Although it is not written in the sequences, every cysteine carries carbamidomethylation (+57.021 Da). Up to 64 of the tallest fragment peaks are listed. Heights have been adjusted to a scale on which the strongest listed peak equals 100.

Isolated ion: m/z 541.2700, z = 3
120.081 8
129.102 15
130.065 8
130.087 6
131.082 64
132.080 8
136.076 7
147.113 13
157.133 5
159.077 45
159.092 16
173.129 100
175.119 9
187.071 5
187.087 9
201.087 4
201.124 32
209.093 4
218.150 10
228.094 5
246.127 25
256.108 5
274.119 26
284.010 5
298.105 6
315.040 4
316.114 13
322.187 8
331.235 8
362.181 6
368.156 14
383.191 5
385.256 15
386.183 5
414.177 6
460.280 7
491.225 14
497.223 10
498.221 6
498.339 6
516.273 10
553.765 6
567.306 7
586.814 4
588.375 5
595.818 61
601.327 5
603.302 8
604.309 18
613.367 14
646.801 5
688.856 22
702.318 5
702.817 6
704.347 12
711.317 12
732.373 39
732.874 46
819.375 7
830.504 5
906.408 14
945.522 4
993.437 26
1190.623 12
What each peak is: y1 +K at 147.113, y2 +A at 218.150, y3 +I at 331.235, y4 +E at 460.280, y5 +K at 588.375, y7 +Q(+0.98)L at 830.504, y8 +D at 945.522, y10^2 +ST at 567.306, y11 +G at 1190.623, y11^2 at 595.818, y12^2 +W at 688.856, y13^2 +S at 732.373, b2 +SA at 159.077, y1-H2O at 129.102, y1-NH3 at 130.087, y2-NH3 at 201.124, y11-H2O^2 at 586.814, b4-H2O at 414.177, a2 at 131.082, internal SW-H2O at 256.108, internal SW at 274.119, immonium W at 159.092, y13^2 isotope at 732.874
Ranking: {"SASWGSTDQ(+0.98)LKEIAK": "fairly confident"}
Modified residues: deamidation on Q9
Calculated monoisotopic mass: 1620.7995 Da
Mass error: -7.0 ppm
Cleavages seen: 11 of 14
Source protein: Protein FAM117B (FAM117B, Q6P1L5)
Precursor neutral mass: 1620.788 Da
Order not shown by the fragments: S1-A2, S6-T7, Q9-L10

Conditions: The specimen is from Homo sapiens. Proteins were proteolysed with trypsin. Fragment ions were generated by HCD.